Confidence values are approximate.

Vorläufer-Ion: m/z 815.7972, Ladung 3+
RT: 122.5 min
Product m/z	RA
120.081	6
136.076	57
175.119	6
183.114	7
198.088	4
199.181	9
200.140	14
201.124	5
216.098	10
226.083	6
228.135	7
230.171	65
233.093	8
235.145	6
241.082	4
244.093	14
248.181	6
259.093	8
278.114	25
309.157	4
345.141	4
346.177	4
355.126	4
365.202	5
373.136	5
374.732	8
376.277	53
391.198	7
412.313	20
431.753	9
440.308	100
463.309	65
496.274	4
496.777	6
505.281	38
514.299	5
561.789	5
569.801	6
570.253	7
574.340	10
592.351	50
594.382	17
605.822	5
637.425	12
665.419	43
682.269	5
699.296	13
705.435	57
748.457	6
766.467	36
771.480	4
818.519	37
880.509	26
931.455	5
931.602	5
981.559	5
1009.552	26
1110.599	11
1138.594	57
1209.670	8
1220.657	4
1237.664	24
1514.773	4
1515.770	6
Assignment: (tmt)-PLPGATNEEVYNIILESK(tmt) (confidence 0.99)
Modifications: a TMT 6/10/11-plex tag on the N-terminus and a TMT 6/10/11-plex tag on K18 | Theoretical neutral mass: 2444.3568 Da | Error: +5.3 ppm | Share of listed intensity explained: 83% | Neutral mass: 2444.370 Da
Explained peaks: {"136.076": "Y immonium", "198.088": "int TN-H2O", "200.140": "int NI-CO", "216.098": "int TN", "226.083": "int NE-H2O", "228.135": "int NI", "230.171": "whole tag", "241.082": "int EE-H2O", "244.093": "int NE", "259.093": "int EE", "278.114": "int YN", "345.141": "int TNE", "355.126": "int NEE-H2O", "373.136": "int NEE", "376.277": "y1", "391.198": "int YNI", "412.313": "a2", "440.308": "b2", "463.309": "y2", "570.253": "int PGATNE", "574.340": "y3-H2O", "592.351": "y3", "594.382": "b4", "637.425": "a5", "665.419": "b5", "705.435": "y4", "748.457": "b6-H2O", "766.467": "b6", "818.519": "y5", "880.509": "b7", "931.602": "y6", "981.559": "a8", "1009.552": "b8", "1110.599": "a9", "1138.594": "b9", "1209.670": "a10", "1237.664": "b10", "1514.773": "b12", "1515.770": "b12 M+1"}

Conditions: Species sampled: Mus musculus. Recorded for this sample: material: spinal cord, Triton X-100 insoluble fraction; extract: 0.5% Triton X-100 insoluble fraction. Digestion enzyme: trypsin. Measurements were performed with Orbitrap Fusion Lumos as the instrument.